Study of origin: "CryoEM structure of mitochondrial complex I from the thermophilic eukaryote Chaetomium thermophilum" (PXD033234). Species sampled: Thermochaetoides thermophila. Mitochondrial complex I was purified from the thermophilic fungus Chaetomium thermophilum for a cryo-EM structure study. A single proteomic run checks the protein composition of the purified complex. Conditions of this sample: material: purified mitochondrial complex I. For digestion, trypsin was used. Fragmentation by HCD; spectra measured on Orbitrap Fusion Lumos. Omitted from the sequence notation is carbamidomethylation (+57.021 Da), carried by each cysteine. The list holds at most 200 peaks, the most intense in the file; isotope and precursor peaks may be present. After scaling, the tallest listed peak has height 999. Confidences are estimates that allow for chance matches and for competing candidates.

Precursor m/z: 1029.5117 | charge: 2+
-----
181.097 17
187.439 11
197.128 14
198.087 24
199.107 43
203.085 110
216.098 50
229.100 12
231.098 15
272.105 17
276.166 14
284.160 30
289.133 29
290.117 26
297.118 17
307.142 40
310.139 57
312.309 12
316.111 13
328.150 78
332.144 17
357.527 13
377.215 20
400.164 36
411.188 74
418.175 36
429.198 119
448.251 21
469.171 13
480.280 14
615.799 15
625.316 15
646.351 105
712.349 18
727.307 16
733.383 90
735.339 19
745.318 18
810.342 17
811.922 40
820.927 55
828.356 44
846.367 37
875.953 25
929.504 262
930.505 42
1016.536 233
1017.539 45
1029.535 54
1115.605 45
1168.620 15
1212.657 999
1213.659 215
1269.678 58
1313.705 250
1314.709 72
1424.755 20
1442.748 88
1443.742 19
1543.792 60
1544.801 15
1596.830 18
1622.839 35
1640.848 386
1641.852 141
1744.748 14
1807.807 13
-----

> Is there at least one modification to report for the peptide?
No modification to report.

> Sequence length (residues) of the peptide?
Its length is 20 residues.

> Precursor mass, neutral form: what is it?
2057.009 Da. Working: subtract the proton mass 1.00728 from the m/z, then multiply by 2.

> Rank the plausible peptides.
MASQPTETPVSPVSPTATTR [99%]

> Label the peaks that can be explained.
mz,ion
1212.66,y12
1640.85,y16
929.50,y9
1313.71,y13
1016.54,y10
1213.66,y12 iso1
1641.85,y16 iso1
429.20,int. PTET
203.09,b2
646.35,y6
733.38,y7
1442.75,y14
328.15,int. PTE
1314.71,y13 iso1
1543.79,y15
310.14,int. PTE-H2O
820.93,y16++
216.10,int. SQ
1017.54,y10 iso1
1115.61,y11
828.36,b8-H2O
199.11,int. PT
930.51,y9 iso1
811.92,y16-H2O++
846.37,b8
400.16,b4-H2O
418.18,b4
1622.84,y16-H2O
284.16,int. PVS
290.12,b3
875.95,y17-H2O++
198.09,int. SQ-H2O
448.25,y4
377.22,y3
1443.74,y14 iso1
745.32,b7
332.14,int. TET
272.11,b3-H2O
181.10,int. PT-H2O
727.31,b7-H2O
625.32,int. PTETPV
231.10,int. TE
1544.80,y15 iso1
197.13,int. PV
276.17,y2
480.28,int. PVSPV

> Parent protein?
PH domain-containing protein (CTHT_0043960, G0S8Z2, Chaetomium thermophilum), residues 56 to 75.

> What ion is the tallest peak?
The annotation at m/z 1212.657 is y12, which stands for the last 12 residues (PVSPVSPTATTR), charge 1+.